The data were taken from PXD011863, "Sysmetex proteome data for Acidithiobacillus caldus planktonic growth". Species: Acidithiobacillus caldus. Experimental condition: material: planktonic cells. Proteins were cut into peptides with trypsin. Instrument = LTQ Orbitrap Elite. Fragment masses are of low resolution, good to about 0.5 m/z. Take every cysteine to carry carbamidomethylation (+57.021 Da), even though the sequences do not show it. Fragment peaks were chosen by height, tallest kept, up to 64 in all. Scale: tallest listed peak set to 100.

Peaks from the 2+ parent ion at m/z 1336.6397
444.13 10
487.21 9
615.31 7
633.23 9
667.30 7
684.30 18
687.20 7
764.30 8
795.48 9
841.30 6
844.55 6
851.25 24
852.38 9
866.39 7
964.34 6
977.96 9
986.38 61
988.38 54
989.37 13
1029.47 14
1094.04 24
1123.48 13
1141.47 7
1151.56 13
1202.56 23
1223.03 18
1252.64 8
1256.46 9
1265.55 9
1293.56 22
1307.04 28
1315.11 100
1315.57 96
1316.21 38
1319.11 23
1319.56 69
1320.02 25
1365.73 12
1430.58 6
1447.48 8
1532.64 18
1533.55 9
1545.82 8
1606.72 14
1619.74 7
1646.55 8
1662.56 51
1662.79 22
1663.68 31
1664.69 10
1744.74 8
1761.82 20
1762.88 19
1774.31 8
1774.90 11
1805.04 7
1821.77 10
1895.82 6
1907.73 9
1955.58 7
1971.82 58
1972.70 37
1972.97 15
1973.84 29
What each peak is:
y5+	633.23
y6+	764.30
y7+	851.25
y8+	988.38
y10+	1202.56
y12+	1447.48
y15+	1662.56
y16+	1761.82
y18+	1971.82
y18++	986.38
b4+	487.21
b17+	1821.77
y5-H2O+	615.31
y12-NH3+	1430.58
y16-NH3+	1744.74
b6-NH3+	684.30
b17-NH3+	1805.04
y7+ isotope	852.38
y8+ isotope	989.37
y16+ isotope	1762.88
y18+ isotope	1972.70
Match: [Carbamyl]-TLNDLTPIVGGTMNTIHSMTNDQR - 30%
Observed mass: 2671.265 Da